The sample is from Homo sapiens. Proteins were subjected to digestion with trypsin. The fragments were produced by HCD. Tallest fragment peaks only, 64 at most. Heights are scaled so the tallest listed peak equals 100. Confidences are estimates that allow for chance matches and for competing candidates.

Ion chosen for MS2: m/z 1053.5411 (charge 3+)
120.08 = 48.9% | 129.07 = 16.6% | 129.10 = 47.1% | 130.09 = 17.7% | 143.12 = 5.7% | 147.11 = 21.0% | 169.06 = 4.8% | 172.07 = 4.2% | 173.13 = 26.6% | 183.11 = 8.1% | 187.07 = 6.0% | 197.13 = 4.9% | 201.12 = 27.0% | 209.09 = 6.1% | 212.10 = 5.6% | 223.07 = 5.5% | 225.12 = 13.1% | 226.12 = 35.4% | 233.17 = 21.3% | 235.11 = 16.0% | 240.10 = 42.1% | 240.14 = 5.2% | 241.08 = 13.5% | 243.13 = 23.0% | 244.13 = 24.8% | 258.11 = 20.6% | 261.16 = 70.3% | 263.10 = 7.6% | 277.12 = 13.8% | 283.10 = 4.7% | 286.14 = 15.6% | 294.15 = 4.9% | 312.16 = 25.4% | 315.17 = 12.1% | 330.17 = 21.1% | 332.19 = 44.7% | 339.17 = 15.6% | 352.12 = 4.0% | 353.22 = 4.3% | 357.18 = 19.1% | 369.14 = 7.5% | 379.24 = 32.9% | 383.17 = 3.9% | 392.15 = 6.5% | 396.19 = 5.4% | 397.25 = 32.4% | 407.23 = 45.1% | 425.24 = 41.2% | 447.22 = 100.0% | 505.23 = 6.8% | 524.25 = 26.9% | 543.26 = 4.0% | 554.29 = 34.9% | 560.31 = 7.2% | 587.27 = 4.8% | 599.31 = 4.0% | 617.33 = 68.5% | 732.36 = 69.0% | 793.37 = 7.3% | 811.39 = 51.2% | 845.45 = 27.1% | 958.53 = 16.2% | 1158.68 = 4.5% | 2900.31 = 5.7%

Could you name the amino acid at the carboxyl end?
Lysine [K].

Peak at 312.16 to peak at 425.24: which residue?
The difference is 113.08, which corresponds to leucine or isoleucine (L/I), residue mass 113.08.

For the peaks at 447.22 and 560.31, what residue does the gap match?
A residue mass of 113.08, that of leucine or isoleucine (L/I), matches the observed gap of 113.09.

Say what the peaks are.
120.08: imm(F); 129.10: y1-H2O; 130.09: y1-NH3; 147.11: y1; 172.07: GN internal; 173.13: LS-CO internal; 183.11: LS-H2O internal; 187.07: DA internal; 197.13: a2; 201.12: LS internal; 225.12: b2; 235.11: DF-CO internal; 240.10: EQ-H2O internal; 243.13: LE internal; 244.13: y2-NH3; 258.11: EQ internal; 261.16: y2; 263.10: DF internal; 277.12: FE internal; 286.14: LDG internal; 294.15: b3-H2O; 312.16: b3; 315.17: y3-NH3; 330.17: SLE internal; 332.19: y3; 339.17: QEV-H2O internal; 357.18: QEV internal; 392.15: DFE internal; 397.25: a4; 407.23: b4-H2O; 425.24: b4; 447.22: y4; 505.23: DFEL internal; 554.29: b5; 560.31: y5; 599.31: y6-H2O; 617.33: y6; 732.36: y7; 793.37: b7-H2O; 811.39: b7; 845.45: y8; 958.53: y9

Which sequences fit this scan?
[Gln->pyro-Glu]-QLSLEQEVQQGNIFIVDFELLDGIDANK
ID confidence: near certain

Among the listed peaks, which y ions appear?
y1, y2, y3, y4, y5, y6, y7, y8 and y9.